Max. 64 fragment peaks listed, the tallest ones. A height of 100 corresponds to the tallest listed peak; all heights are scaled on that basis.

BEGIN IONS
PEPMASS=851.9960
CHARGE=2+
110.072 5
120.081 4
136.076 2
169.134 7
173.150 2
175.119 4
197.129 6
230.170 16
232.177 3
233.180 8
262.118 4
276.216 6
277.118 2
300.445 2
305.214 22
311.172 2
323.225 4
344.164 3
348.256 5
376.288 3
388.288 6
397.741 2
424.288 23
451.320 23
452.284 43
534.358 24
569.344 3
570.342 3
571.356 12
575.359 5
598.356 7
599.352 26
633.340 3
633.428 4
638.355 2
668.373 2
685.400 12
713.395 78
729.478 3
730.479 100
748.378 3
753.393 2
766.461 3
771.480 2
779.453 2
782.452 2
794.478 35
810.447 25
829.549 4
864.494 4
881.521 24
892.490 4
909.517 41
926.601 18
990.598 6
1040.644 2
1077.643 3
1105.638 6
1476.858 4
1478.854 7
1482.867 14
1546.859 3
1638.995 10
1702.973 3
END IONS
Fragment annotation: 451.320 -> y1 +K(+304.21) | 598.356 -> y2 +M(+15.99) | 794.478 -> y4 +PV | 397.741 -> y4^2 | 990.598 -> y6 +PV | 452.284 -> b1 +(+304.21)-F | 599.352 -> b2 +F | 713.395 -> b3 +N | 810.447 -> b4 +P | 909.517 -> b5 +V | 1105.638 -> b7 +PV | 534.358 -> y2-CH4SO | 633.428 -> y3-CH4SO | 730.479 -> y4-CH4SO | 829.549 -> y5-CH4SO | 926.601 -> y6-CH4SO | 1040.644 -> y7-CH4SO | 892.490 -> b5-NH3 | 424.288 -> a1 | 571.356 -> a2 | 685.400 -> a3 | 782.452 -> a4 | 881.521 -> a5 | 1077.643 -> a7 | 169.134 -> int PV-CO | 197.129 -> int PV | 262.118 -> int FN | 311.172 -> int NPV | 344.164 -> int PVM(+15.99) | 120.081 -> immonium F | 305.214 -> cleaved tag
ID: (+304.21)-FFNPVPVM(+15.99)K(+304.21)
Assignment confidence: firm, 99%
Bonds covered: 7 of 8
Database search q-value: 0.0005
Protein's organism: Homo sapiens

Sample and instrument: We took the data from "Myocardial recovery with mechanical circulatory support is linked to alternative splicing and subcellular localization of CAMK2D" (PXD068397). Sample organism: Homo sapiens. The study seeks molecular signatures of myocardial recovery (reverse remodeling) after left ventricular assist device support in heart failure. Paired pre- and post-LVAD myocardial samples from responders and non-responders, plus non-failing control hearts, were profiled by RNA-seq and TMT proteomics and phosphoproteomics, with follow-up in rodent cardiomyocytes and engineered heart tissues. Protein digestion was performed with trypsin. Measurements were performed with Q Exactive HF-X as the instrument. Where isotope peaks gave a fragment's charge, it was converted to its singly charged m/z.